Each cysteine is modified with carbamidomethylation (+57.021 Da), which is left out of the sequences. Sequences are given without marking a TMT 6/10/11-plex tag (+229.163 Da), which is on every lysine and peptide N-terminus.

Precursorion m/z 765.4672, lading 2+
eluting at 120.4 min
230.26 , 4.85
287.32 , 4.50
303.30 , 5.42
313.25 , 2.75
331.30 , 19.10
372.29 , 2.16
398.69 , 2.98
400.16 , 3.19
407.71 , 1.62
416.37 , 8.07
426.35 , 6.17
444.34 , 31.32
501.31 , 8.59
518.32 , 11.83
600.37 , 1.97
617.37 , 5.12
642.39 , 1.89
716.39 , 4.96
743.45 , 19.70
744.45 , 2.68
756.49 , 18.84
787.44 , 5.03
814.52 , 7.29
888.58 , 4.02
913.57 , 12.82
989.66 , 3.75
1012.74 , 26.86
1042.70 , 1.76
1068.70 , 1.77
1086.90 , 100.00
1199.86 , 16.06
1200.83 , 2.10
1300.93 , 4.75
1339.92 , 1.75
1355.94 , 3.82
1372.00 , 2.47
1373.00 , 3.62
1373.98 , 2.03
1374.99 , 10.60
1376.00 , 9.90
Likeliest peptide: TLPTTAVVPFVR (prob. 99%)
Theoretical neutral mass: 1528.9180 Da | Matched intensity: 85% | Bonds covered: 9 of 11 | Species: Paratrimastix pyriformis
Fragment assignments:
mz,ion
303.30,a1
331.30,b1
416.37,a2
426.35,b2-18
444.34,b2
501.31,y4-17
518.32,y4
600.37,y5-17
617.37,y5
642.39,b4
716.39,y6
743.45,b5
744.45,b5 M+1
756.49,precursor-18^2
787.44,y7
814.52,b6
888.58,y8
913.57,b7
989.66,y9
1012.74,b8
1068.70,y10-18
1086.90,y10
1199.86,y11
1200.83,y11 M+1
1355.94,b11

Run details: Species: Paratrimastix pyriformis. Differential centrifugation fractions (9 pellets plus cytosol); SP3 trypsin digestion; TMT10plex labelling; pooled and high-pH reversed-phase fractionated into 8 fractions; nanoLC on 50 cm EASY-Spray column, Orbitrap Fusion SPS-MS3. Conditions of this sample: material: cells; tmt channels: differential centrifugation subcellular fractions (LOPIT). The proteins underwent trypsin digestion. The mass spectrometer used was Orbitrap Fusion, with CID as the fragmentation method. Fragment masses are of low resolution, good to about 0.5 m/z.